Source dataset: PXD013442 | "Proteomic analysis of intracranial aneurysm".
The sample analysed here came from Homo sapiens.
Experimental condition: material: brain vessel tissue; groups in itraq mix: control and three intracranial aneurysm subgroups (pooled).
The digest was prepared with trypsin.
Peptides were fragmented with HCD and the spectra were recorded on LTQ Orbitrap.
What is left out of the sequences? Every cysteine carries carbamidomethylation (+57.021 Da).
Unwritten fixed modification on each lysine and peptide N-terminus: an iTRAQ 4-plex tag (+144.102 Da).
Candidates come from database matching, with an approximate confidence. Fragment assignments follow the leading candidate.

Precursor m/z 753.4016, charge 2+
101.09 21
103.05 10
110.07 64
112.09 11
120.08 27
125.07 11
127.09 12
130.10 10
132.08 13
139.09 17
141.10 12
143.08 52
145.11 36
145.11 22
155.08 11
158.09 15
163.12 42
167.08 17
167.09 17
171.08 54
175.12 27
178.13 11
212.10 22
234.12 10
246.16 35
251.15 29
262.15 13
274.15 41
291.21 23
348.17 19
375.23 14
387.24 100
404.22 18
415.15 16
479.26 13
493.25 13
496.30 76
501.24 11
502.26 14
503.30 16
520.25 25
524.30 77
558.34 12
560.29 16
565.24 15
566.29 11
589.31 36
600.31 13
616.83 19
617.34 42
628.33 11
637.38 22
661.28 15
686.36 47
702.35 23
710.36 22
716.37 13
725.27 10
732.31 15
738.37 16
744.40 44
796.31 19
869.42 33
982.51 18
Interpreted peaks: {"y1+ +R": 175.12, "y2+ +S": 262.15, "y3+ +I": 375.23, "y4+ +Q": 503.30, "y5+ +N": 617.34, "y7+ +DH": 869.42, "y8+ +L": 982.51, "y9++ +H": 560.29, "y10++ +L": 616.83, "b1+ +E": 274.15, "b2+ +L": 387.24, "b3+ +H": 524.30, "b4+ +L": 637.38, "b7++ +DHN": 502.26, "b8++ +Q": 566.29, "y1-NH3+": 158.09, "y5-NH3+": 600.31, "b7-H2O++": 493.25, "a1+": 246.16, "a3+": 496.30, "parent-H2O++": 744.40, "internal LH": 251.15, "internal LHLD": 479.26, "imm H": 110.07, "imm R-NH3": 112.09, "whole tag": 145.11}
ID: ELHLDHNQISR
Chance of being right: 99%
Competing matches: n/a
Modifications: only the fixed ones; Formula: C61[13C]3H104N21[15N]O20; Precursor mass error: +1.2 ppm; Bonds covered: 9 of 10; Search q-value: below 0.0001; Protein: Fibromodulin (FMOD, Q06828); Residues: 180-190; Observed mass: 1504.789 Da; Residues whose order the peaks leave open: D5-H6